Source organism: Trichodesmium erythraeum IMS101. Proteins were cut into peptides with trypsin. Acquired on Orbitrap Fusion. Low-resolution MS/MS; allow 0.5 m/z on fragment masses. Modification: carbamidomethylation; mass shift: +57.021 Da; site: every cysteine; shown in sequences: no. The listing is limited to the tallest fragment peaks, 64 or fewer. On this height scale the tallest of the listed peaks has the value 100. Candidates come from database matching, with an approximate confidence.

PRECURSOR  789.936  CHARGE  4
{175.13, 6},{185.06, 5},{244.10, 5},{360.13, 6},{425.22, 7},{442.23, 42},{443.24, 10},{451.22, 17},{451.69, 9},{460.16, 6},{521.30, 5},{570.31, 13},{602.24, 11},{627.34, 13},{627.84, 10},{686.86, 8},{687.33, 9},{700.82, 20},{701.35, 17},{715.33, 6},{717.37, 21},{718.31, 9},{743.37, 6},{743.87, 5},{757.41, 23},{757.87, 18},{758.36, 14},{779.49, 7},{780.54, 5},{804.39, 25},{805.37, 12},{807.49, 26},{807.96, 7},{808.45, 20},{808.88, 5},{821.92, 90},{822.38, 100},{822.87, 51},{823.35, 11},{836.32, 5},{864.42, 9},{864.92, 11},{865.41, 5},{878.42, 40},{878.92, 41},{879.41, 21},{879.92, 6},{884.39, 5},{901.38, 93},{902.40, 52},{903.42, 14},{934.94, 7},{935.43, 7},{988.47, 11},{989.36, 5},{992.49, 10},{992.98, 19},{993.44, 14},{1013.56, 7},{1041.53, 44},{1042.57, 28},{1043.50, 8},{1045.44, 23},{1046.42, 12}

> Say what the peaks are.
{"y(1)": 175.13, "y(4)-NH3": 425.22, "y(4)": 442.23, "y(4) M+1": 443.24, "y(8)++": 451.22, "b(9)++": 521.30, "y(5)": 570.31, "b(11)++": 627.34, "b(12)++": 700.82, "y(6)": 717.37, "y(6) M+1": 718.31, "b(13)++": 757.41, "a(7)": 779.49, "y(7)": 804.39, "y(7) M+1": 805.37, "b(7)": 807.49, "b(14)++ or y(22)+++": 821.92, "b(15)++": 878.42, "y(8)-NH3": 884.39, "y(8)": 901.38, "y(8) M+1": 902.40, "b(16)++": 934.94, "y(9)": 988.47, "y(9) M+1": 989.36, "b(17)++": 992.98, "b(9)": 1041.53, "b(9) M+1": 1042.57, "y(10)": 1045.44, "y(10) M+1": 1046.42}

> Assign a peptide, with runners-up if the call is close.
LLLRPTIPHPDFLEILDQGSPSFQPAVR [0.99]

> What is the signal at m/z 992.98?
The signal at m/z 992.98 corresponds to b(17)++, namely the first 17 residues (LLLRPTIPHPDFLEILD), charge 2+.

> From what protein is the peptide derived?
Phosphoribulokinase/uridine kinase (Tery_1845, Q114H3), residues 198 to 225.

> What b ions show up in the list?
b7, b9, b11, b12, b13, b15, b16 and b17.

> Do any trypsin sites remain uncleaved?
Missed sites: 0.